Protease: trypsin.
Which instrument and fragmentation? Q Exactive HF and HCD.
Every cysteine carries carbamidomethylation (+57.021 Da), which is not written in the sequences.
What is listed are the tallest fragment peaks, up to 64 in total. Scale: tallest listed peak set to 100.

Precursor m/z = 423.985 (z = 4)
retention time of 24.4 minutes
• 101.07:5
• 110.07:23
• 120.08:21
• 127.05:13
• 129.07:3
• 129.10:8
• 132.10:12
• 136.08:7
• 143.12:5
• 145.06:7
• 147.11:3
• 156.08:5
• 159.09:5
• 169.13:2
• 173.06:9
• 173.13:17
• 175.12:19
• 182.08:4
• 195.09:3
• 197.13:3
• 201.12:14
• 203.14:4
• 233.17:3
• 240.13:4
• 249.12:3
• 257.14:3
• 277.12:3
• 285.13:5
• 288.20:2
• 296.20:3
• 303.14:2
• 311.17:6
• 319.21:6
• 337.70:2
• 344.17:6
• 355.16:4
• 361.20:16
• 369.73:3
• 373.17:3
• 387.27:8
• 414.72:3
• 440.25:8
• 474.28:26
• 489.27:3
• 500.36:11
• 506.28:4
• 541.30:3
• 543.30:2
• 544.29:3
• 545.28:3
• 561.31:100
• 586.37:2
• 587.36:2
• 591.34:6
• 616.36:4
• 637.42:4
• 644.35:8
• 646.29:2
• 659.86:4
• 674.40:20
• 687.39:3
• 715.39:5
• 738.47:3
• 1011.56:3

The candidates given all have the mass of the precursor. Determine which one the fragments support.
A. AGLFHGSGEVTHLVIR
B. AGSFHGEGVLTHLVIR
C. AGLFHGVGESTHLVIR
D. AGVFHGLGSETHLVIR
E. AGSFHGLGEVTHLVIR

Choice D (AGVFHGLGSETHLVIR). Matched fragment ions of the b and y series: 10 for A, 10 for B, 12 for C, 16 for D and 10 for E.

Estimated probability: 0.99
Fragment assignments: {"a(2)": 101.07, "immonium H": 110.07, "immonium F": 120.08, "b(2)": 129.07, "y(1)": 175.12, "y(2)": 288.20, "y(5)(2+)": 319.21, "b(8)-H2O(2+)": 361.20, "y(6)(2+)": 369.73, "y(3)": 387.27, "y(12)(3+)": 440.25, "y(13)(3+)": 489.27, "y(4)": 500.36, "y(9)(2+)": 506.28, "y(15)(3+)": 541.30, "y(11)(2+)": 591.34, "y(5)": 637.42, "y(12)(2+)": 659.86, "y(6)": 738.47, "y(9)": 1011.56}